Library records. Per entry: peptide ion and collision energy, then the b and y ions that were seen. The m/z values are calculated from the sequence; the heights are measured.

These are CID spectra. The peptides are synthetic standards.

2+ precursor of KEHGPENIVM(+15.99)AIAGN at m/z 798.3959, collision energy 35
258.14 2 b(2)
261.12 2 y(3)
374.20 3 y(4)
395.20 4 b(3)
396.69 1 b(7)^2
445.24 3 y(5)
452.23 2 b(4)
502.76 2 b(9)^2
576.28 9 b(10)^2
592.28 6 y(6)
611.80 46 b(11)^2
668.34 76 b(12)^2
678.32 7 b(6)
691.34 6 y(7)
703.86 100 b(13)^2
732.37 42 b(14)^2
734.35 6 y(14)^2
905.45 13 b(8)
918.47 2 y(9)
1004.52 21 b(9)
1144.57 2 y(11)
1151.55 10 b(10)
1201.59 5 y(12)
1222.59 9 b(11)
1335.67 12 b(12)
1338.65 4 y(13)

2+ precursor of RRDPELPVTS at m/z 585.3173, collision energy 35
207.10 6 y(2)
306.17 2 y(3)
313.21 17 b(2)
327.67 10 b(5)^2
384.21 20 b(6)^2
403.22 58 y(4)
428.24 71 b(3)
432.74 8 b(7)^2
482.27 24 b(8)^2
507.27 13 y(9)^2
516.30 28 y(5)
525.29 4 b(4)
532.80 33 b(9)^2
645.35 1 y(6)
654.33 16 b(5)
742.40 100 y(7)
767.42 15 b(6)
857.43 2 y(8)
963.54 2 b(8)
1013.53 2 y(9)

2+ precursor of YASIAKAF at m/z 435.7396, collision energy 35
166.09 9 y(1)
218.63 15 y(4)^2
235.11 51 b(2)
237.12 3 y(2)
318.69 3 y(6)^2
322.14 10 b(3)
353.20 2 b(7)^2
365.22 5 y(3)
506.26 2 b(5)
549.34 13 y(5)
634.36 3 b(6)
636.37 100 y(6)
705.39 10 b(7)
707.41 5 y(7)

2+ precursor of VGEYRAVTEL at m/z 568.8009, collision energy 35
261.14 6 y(2)
286.14 4 b(3)
362.19 29 y(3)
388.21 3 b(7)^2
426.23 2 y(7)^2
438.73 5 b(8)^2
449.20 3 b(4)
461.26 4 y(4)
490.76 11 y(8)^2
503.25 86 b(9)^2
519.27 7 y(9)^2
532.30 8 y(5)
605.30 12 b(5)
676.34 11 b(6)
688.40 8 y(6)
775.41 100 b(7)
851.46 11 y(7)
876.46 42 b(8)
980.50 5 y(8)
1005.50 20 b(9)
1037.53 7 y(9)

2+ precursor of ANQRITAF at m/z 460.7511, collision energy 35
166.09 64 y(1)
186.09 8 b(2)
237.12 49 y(2)
304.18 2 y(5)^2
314.15 5 b(3)
338.17 15 y(3)
342.69 7 b(6)^2
368.21 8 y(6)^2
378.21 61 b(7)^2
425.23 12 y(7)^2
470.25 12 b(4)
583.33 33 b(5)
607.36 12 y(5)
684.38 69 b(6)
735.41 23 y(6)
755.42 100 b(7)

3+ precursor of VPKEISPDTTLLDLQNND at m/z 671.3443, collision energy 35
197.13 2 b(2)
227.64 2 b(4)^2
248.09 2 y(2)
284.18 2 b(5)^2
325.22 2 b(3)
327.69 8 b(6)^2
362.13 9 y(3)
376.22 3 b(7)^2
433.73 4 b(8)^2
454.27 2 b(4)
484.26 12 b(9)^2
490.19 10 y(4)
534.78 22 b(10)^2
567.35 13 b(5)
591.32 49 b(11)^2
603.27 19 y(5)
647.87 100 b(12)^2
654.38 30 b(6)
705.38 26 b(13)^2
718.30 31 y(6)
751.43 5 b(7)
761.92 48 b(14)^2
825.95 81 b(15)^2
831.38 23 y(7)
866.46 7 b(8)
882.97 21 b(16)^2
908.45 26 y(16)^2
939.99 25 b(17)^2
944.47 9 y(8)
956.98 10 y(17)^2
967.51 3 b(9)
1045.52 4 y(9)
1068.56 1 b(10)
1146.56 4 y(10)
1181.64 1 b(11)

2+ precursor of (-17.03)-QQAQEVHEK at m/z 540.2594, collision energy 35
240.10 53 b(2)
276.16 24 y(2)
311.14 45 b(3)
321.17 2 y(5)^2
385.20 7 y(6)^2
413.21 94 y(3)
420.71 59 y(7)^2
439.19 23 b(4)
467.21 6 b(8)^2
484.74 3 y(8)^2
512.28 63 y(4)
568.24 72 b(5)
641.33 100 y(5)
667.30 11 b(6)
769.38 19 y(6)
804.36 60 b(7)
840.42 23 y(7)
933.41 29 b(8)

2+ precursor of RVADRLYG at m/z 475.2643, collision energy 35
239.10 20 y(2)
256.18 4 b(2)
299.67 54 b(5)^2
312.16 4 y(5)^2
327.21 7 b(3)
347.68 11 y(6)^2
352.19 2 y(3)
356.22 18 b(6)^2
437.75 29 b(7)^2
442.24 95 b(4)
508.29 100 y(4)
598.34 2 b(5)
623.31 7 y(5)
694.35 89 y(6)
793.42 29 y(7)

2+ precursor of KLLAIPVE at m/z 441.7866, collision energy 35
148.06 10 y(1)
247.13 1 y(2)
318.73 6 b(6)^2
344.18 90 y(3)
355.27 5 b(3)
368.26 3 b(7)^2
426.31 13 b(4)
457.27 10 y(4)
528.30 4 y(5)
539.39 100 b(5)
636.44 3 b(6)
641.39 1 y(6)
735.51 34 b(7)

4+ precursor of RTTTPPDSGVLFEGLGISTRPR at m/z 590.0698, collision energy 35
243.82 1 y(6)^3
265.16 2 y(4)^2
279.16 2 b(5)^2
308.68 1 y(5)^2
327.68 1 b(6)^2
359.20 1 b(3)
365.22 1 y(6)^2
385.20 2 b(7)^2
393.73 6 y(7)^2
411.56 3 y(11)^3
428.27 6 y(3)
449.26 20 y(12)^3
457.22 7 b(9)^2
460.25 38 b(4)
478.79 21 y(9)^2
482.28 5 y(13)^3
501.29 3 y(14)^3
506.76 27 b(10)^2
529.32 1 y(4)
530.30 9 y(15)^3
543.31 22 y(10)^2
557.30 3 b(5)
563.30 25 b(11)^2
568.64 4 y(16)^3
600.99 2 y(17)^3
616.84 84 y(11)^2
633.34 51 y(18)^3
636.83 9 b(12)^2
667.03 1 y(19)^3
673.38 100 y(12)^2
701.35 12 b(13)^2
722.92 12 y(13)^2
728.39 1 b(21)^3
729.86 2 b(14)^2
734.39 3 y(21)^3
751.43 16 y(14)^2
769.38 4 b(7)
786.46 5 y(7)
794.94 12 y(15)^2
814.92 2 b(16)^2
852.46 10 y(16)^2
856.42 2 b(8)
900.98 18 y(17)^2
913.44 6 b(9)
914.98 2 b(18)^2
949.51 1 y(18)^2
1012.51 6 b(10)

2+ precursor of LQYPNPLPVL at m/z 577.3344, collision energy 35
231.17 2 y(2)
242.15 6 b(2)
328.22 65 y(3)
405.21 16 b(3)
441.31 4 y(4)
502.27 8 b(4)
538.36 17 y(5)
616.31 19 b(5)
652.40 2 y(6)
713.36 2 b(6)
749.46 20 y(7)
826.45 100 b(7)
912.52 3 y(8)
1022.57 16 b(9)